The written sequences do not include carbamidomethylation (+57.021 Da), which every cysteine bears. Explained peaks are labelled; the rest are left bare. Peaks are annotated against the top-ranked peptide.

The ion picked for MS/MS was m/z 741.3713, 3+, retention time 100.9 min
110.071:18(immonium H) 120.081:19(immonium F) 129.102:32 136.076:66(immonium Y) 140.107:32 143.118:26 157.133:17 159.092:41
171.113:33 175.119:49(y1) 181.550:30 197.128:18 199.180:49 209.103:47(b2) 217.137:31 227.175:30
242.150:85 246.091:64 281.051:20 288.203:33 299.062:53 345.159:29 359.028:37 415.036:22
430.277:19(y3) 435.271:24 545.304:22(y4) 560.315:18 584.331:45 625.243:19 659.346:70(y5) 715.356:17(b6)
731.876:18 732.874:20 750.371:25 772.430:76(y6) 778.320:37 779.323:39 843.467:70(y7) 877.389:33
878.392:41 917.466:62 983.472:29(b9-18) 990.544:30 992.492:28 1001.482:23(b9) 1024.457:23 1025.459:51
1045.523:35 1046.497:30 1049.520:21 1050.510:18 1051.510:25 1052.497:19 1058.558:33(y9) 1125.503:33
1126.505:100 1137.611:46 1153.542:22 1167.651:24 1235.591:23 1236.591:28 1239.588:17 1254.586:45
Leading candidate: AHPVFYQGTYSQALNDAK(+56.03)R
Probability: 0.90
Lower-ranked matches: none
PTMs: propionylation on K18 | Calculated mass: 2221.0916 Da | Precursor mass error: +0.2 ppm | Matched intensity: 25% | Protein: FAS-associated factor 2 (FAF2, Q96CS3) | Position in protein: 150-168 | Measured neutral mass: 2221.092 Da | Order not fixed by the main ion series: A1-H2, P3-Y6, Q7-T9, S11-Q12, A17-K18

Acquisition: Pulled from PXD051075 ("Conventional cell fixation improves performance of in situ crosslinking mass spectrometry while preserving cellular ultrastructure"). Species in the dataset: Escherichia coli and Homo sapiens. Recorded for this sample: strain: A549; material: cells; treatment: 4% formaldehyde fixation; dose: 1 mM labeling reagent; time: 30 min labeling; medium: Ham's F-12K with 10% FBS. Proteins were subjected to digestion with trypsin. These are HCD spectra acquired on Orbitrap Eclipse.